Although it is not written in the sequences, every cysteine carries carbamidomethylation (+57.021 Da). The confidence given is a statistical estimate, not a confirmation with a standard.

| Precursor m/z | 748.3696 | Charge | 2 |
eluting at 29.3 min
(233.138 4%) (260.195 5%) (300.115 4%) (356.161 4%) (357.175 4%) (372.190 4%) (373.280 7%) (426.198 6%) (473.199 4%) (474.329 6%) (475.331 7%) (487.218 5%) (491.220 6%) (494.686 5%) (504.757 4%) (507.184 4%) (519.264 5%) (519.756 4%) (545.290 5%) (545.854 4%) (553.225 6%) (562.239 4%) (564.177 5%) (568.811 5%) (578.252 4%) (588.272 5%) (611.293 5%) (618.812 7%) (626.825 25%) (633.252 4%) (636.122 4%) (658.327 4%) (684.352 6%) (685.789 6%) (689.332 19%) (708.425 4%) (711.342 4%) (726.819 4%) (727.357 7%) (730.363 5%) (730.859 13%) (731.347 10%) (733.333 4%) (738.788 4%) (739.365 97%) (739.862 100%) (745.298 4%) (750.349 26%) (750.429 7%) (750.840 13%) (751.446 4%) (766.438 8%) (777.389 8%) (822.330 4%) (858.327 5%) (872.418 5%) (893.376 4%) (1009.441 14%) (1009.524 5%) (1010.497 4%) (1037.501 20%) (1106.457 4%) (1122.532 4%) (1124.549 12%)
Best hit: ENKDNEYETIIK [high]
Modified residues: none; Formula: C64H102N16O25; Mass error: +3.0 ppm; Share of listed intensity explained: 47%; Backbone bonds with an ion: 8 of 11; Neutral mass: 1494.725 Da; Order taken from the database: E1-N2, N5-E6, I11-K12
Matched peaks:
mz,ion
260.20,y2
372.19,b3
373.28,y3
474.33,y4
487.22,b4
553.23,b9-H2O²⁺
562.24,b9²⁺
626.83,y10²⁺
739.37,precursor-H2O²⁺
739.86,precursor-NH3²⁺
766.44,y6
893.38,b7
1009.52,y8
1124.55,y9

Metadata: Sample origin: Adineta vaga. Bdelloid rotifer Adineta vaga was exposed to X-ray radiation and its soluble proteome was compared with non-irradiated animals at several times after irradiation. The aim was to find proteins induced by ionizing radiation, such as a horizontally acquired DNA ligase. Recorded for this sample: material: whole animal soluble protein extract. Protein cleavage by trypsin. Recorded on timsTOF Pro.